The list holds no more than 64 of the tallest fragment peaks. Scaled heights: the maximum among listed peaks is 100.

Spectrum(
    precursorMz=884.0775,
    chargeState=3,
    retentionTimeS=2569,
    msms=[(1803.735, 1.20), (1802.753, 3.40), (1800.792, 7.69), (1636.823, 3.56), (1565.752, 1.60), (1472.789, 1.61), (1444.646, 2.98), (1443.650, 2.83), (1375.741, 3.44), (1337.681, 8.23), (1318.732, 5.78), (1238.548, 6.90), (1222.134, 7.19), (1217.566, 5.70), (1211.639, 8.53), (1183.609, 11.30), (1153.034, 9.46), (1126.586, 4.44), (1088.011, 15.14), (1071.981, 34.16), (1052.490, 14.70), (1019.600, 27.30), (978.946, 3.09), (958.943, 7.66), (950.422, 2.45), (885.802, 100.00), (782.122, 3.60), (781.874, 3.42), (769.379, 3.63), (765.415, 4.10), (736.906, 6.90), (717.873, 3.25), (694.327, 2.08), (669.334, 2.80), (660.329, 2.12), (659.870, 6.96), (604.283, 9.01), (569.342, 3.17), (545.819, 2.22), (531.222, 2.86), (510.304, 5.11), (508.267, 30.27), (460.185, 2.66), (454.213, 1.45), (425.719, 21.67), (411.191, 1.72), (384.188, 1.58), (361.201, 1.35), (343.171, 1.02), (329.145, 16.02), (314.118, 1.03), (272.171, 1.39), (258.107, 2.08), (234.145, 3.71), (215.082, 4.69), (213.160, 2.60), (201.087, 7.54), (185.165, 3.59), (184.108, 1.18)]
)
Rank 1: AEQMASVQNAQRENAGDRADFWR [90%]
Modified residues: none | Chemical formula: C109H168N38O38S | Error: +0.2 ppm | Matched intensity: 36% | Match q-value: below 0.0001 | Residues the ladder does not order: A1-E2, S6-E13, N14-D17, A19-D20
Interpreted peaks: 1071.981: b20 2+; 508.267: y3; 425.719: y6 2+; 329.145: b3; 1153.034: y20-NH3 2+; 604.283: y10 2+; 1800.792: b17; 958.943: y16-NH3 2+; 201.087: b2; 1238.548: b22 2+; 978.946: b18 2+; 1444.646: b13 isotope; 531.222: b5; 1443.650: b13; 460.185: b4; 694.327: y5; 361.201: y2; 343.171: internal-DRA

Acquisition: organism=Mus musculus. Sample details: material: nuclear extract; extract: GFP-trap immunoprecipitate. Protease used: trypsin. Instrument = Q Exactive HF-X; fragmentation = HCD.